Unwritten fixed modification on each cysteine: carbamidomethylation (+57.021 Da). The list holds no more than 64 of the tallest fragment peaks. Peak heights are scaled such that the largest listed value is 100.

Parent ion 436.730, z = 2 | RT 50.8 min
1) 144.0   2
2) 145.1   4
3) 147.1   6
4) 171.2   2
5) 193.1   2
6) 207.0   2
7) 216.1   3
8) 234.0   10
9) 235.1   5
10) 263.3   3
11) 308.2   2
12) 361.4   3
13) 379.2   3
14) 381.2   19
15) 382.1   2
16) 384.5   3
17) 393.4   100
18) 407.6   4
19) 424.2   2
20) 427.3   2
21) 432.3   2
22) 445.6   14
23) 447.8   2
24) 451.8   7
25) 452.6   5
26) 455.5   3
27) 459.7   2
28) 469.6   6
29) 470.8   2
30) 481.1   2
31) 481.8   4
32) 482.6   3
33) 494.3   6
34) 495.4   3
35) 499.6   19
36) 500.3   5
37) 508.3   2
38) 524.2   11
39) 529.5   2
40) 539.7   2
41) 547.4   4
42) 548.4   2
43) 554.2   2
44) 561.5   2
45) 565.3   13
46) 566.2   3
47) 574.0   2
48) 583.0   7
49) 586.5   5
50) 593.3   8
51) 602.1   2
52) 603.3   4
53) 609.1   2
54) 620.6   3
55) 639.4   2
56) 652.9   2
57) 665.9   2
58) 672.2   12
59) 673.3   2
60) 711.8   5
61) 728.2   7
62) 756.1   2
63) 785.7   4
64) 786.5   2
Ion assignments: y1 = 147.1 | y2 = 234.0 | y3 = 381.2 | y4 = 494.3 | y5 = 565.3 | y7^2 = 393.4 | b2 = 145.1 | b4 = 379.2 | b6 = 639.4 | y3 M+1 = 382.1 | y5 M+1 = 566.2
Peptide call: SGYAIFSK
Reliability: 99%
Alternatives: none
Modified residues: none
Backbone bonds with an ion: 7 of 7
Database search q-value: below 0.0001
Protein's organism: Filifactor alocis

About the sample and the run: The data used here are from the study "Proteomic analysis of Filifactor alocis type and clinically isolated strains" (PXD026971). Sample organism: Filifactor alocis. Sample conditions: material: cells; medium: fastidious anaerobe agar; time: 3 days; extract: tryptic digest (PreOmics iST). Proteolysis: trypsin. Peptides were fragmented with HCD and the spectra were recorded on Orbitrap Fusion. Fragment masses are of low resolution, good to about 0.5 m/z.